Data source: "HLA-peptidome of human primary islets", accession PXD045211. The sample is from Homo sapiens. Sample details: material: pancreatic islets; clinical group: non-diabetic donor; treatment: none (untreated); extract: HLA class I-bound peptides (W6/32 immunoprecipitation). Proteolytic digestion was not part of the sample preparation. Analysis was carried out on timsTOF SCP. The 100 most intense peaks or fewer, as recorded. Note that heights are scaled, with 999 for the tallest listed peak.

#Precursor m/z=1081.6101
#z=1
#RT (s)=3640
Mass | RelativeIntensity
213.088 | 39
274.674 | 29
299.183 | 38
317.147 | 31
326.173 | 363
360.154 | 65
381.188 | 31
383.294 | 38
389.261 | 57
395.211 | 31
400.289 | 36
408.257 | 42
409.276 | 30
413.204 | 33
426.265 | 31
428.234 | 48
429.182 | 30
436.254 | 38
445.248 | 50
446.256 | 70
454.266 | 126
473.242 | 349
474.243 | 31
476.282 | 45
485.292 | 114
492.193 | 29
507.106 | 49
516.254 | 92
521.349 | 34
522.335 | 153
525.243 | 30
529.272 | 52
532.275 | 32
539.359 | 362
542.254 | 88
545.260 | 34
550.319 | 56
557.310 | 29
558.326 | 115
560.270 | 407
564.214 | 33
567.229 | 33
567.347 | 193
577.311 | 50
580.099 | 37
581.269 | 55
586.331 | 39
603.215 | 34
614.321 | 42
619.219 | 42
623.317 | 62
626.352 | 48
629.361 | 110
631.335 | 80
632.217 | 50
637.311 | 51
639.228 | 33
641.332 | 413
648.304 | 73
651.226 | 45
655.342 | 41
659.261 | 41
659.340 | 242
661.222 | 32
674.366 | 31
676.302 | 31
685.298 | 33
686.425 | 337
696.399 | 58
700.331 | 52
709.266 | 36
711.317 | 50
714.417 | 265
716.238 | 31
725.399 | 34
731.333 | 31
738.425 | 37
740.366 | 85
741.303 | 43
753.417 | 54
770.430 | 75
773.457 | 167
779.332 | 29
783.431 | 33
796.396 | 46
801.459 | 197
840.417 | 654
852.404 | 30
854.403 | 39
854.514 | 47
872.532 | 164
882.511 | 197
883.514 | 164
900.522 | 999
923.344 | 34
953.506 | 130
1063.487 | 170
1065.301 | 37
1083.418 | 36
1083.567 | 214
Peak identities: 840.417 -> y7, 953.506 -> y8 +L, 454.266 -> b4, 567.347 -> b5 +I, 714.417 -> b6 +F, 801.459 -> b7 +S, 900.522 -> b8 +V, 436.254 -> b4-H2O, 550.319 -> b5-NH3, 696.399 -> b6-H2O, 783.431 -> b7-H2O, 882.511 -> b8-H2O, 539.359 -> a5, 686.425 -> a6, 773.457 -> a7, 872.532 -> a8, 326.173 -> LPD internal, 473.242 -> PDIF internal, 560.270 -> PDIFS internal, 659.340 -> PDIFSV internal, 474.243 -> PDIF internal iso1, 883.514 -> b8-H2O iso1
What it could be:
* KLPDIFSVY (prob. 99%)
Chemical formula: C53H80N10O14 | Calculated monoisotopic mass: 1080.5855 Da | Precursor mass error: +16.0 ppm | Bonds covered: 7 of 8 | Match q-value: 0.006 | From protein: E3 ubiquitin-protein ligase TRIP12 (TRIP12, Q14669) | Position in protein: 912-920 | Species: Homo sapiens | Residues the ladder does not order: P3-D4